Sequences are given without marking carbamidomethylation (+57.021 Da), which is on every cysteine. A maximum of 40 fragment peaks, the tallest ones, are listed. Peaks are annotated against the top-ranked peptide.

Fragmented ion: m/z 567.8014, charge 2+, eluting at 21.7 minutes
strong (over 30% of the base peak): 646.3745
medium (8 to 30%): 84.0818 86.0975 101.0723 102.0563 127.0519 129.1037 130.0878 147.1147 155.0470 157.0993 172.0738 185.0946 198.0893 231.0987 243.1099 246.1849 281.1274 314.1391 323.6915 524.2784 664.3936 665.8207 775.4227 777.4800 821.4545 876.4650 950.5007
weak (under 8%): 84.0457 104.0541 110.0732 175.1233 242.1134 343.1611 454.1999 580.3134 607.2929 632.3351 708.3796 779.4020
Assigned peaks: 147.1147 (y_1 +K), 580.3134 (y_5), 708.3796 (y_6 +Q), 821.4545 (y_7 +L), 950.5007 (y_8 +E), 524.2784 (y_9^2 +P), 185.0946 (b_2 +SP), 314.1391 (b_3 +E), 129.1037 (y_1-18), 130.0878 (y_1-17), 157.0993 (a_2), 84.0457 (immonium E-18), 84.0818 (immonium K-17), 86.0975 (immonium L/I), 101.0723 (immonium Q), 102.0563 (immonium E)
Top candidate: SPELQASFQK (99%)
Modifications: none | Molecular formula: C50H79N13O17 | Theoretical neutral mass: 1133.5717 Da | Precursor error: +14.6 ppm | Cleavages seen: 6 of 9 | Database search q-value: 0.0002 | Protein: Hemoglobin fetal subunit beta (P02081) | Precursor neutral mass: 1133.588 Da | Cleavage: one end was not made by the enzyme

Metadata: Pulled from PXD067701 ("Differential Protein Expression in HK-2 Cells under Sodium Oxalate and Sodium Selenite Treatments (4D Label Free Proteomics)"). The sample is from Homo sapiens. Human proximal tubular HK-2 cells were exposed to sodium oxalate (with sodium selenite also studied) to investigate oxalate-induced injury and ferroptosis by label-free proteomics. These runs hold untreated HK-2 cells and sodium oxalate-treated cells, three replicates each. Conditions of this sample: strain: HK-2; material: cells; treatment: sodium oxalate. The proteins underwent trypsin digestion. MS instrument: Q Exactive | fragmentation: HCD.